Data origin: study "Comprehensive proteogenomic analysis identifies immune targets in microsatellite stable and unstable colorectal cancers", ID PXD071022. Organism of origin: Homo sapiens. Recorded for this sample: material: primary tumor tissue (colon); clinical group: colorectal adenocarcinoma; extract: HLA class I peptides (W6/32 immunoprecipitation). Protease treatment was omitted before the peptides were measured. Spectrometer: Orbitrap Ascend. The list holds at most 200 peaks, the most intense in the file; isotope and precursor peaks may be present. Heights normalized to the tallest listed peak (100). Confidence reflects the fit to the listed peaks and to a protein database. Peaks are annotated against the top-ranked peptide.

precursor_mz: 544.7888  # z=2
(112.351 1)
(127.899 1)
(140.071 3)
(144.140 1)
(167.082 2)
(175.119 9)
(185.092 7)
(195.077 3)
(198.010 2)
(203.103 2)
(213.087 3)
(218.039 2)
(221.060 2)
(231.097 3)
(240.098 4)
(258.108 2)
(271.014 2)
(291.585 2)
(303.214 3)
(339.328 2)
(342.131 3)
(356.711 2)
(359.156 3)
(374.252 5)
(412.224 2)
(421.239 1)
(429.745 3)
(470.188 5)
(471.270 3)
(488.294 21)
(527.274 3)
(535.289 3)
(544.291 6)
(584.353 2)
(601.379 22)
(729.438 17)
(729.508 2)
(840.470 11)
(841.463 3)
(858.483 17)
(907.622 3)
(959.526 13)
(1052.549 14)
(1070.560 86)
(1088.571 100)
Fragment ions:
  175.119 y1 +R
  303.214 y2 +K
  374.252 y3 +A
  488.294 y4 +N
  601.379 y5 +I
  729.438 y6 +Q
  858.483 y7 +E
  429.745 y7++
  959.526 y8 +T
  231.097 b2 +ET
  471.270 y4-NH3
  584.353 y5-NH3
  356.711 y6-NH3++
  840.470 y7-H2O
  841.463 y7-NH3
  213.087 b2-H2O
  342.131 b3-H2O
  470.188 b4-H2O
  203.103 a2
  1088.571 precursor
  359.156 internal-TEQ
Interpretation: ETEQINAKR
How sure: almost certain, 99%
PTMs: none | Calculated monoisotopic mass: 1087.5622 Da | Error: +0.8 ppm | Bonds covered: 8 of 8 | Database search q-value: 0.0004 | Residues whose order the peaks leave open: none